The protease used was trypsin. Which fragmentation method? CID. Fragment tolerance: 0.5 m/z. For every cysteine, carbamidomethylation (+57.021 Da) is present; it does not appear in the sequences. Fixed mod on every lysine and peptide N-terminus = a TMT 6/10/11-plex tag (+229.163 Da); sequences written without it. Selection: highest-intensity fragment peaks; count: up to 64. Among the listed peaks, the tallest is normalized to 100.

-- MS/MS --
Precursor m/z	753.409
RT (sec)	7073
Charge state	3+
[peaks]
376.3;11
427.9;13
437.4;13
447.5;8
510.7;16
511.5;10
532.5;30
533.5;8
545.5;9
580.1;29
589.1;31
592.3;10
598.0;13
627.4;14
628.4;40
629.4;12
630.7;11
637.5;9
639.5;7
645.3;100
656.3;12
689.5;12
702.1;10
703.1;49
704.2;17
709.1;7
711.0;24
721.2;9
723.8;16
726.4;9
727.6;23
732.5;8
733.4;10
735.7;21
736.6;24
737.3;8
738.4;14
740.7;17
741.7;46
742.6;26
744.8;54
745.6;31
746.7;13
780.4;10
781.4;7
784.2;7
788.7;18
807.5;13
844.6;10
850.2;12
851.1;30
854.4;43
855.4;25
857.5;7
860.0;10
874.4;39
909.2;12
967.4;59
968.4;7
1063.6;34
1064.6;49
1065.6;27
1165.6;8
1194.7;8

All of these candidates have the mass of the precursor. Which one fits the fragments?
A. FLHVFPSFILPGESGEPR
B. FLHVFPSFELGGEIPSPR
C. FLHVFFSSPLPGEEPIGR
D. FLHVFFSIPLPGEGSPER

C
b and y ions with a match: 6 for A, 6 for B, 15 for C and 6 for D.

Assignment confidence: very strong
Fragment ions:
y8+ 854.4
y8++ 427.9
y9+ 967.4
y10+ 1064.6
y17+++ 628.4
b3+ 627.4
b4+ 726.4
b5++ 437.4
b6++ 510.7
b8+ 1194.7
b8++ 598.0
b10++ 703.1
b12++ 780.4
b13++ 844.6
b14++ 909.2
b9-H2O++ 637.5
y8+ isotope 855.4
y9+ isotope 968.4
y10+ isotope 1065.6